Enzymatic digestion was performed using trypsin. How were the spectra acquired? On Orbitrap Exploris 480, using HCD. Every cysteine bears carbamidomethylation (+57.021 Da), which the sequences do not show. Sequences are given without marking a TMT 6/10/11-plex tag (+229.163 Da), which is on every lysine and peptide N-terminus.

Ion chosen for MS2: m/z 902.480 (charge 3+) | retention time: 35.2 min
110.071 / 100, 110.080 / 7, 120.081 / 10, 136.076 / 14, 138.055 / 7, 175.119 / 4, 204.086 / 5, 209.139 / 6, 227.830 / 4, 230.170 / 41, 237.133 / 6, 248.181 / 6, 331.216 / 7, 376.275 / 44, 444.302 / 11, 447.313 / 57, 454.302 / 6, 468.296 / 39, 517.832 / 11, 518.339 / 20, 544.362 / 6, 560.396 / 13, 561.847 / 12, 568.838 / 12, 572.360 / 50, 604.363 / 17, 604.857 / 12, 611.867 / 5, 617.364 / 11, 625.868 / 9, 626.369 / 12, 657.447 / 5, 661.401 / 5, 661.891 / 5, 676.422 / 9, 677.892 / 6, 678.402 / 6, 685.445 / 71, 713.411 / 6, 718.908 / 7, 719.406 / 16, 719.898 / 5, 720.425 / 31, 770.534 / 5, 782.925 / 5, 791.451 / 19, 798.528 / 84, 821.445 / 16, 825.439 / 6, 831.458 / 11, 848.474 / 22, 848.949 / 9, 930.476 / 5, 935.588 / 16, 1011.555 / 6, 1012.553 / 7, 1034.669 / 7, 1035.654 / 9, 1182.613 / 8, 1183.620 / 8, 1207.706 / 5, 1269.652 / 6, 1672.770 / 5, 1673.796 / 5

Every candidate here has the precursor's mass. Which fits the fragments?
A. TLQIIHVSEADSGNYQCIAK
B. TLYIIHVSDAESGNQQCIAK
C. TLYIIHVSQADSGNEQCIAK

It's A: TLQIIHVSEADSGNYQCIAK.

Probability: 0.99
Fragment matches: immonium H 110.071, b(5) 798.528, b(4) 685.445, y(2) 447.313, b(3) 572.360, y(1) 376.275, whole tag 230.170, b(6)++ 468.296, y(4) 720.425, b(6) 935.588, immonium Y 136.076, y(3) 560.396, b(9)++ isotope 626.369, b(7)++ 517.832, b(2) 444.302, y(5)-NH3 831.458, b(9)++ 625.868, y(8) isotope 1183.620, y(8) 1182.613, y(6) isotope 1012.553, b(11)++ 718.908, b(1) 331.216, y(6) 1011.555, y(9) 1269.652, a(3) 544.362, int HV 237.133, int HV-CO 209.139, a(5) 770.534, a(4) 657.447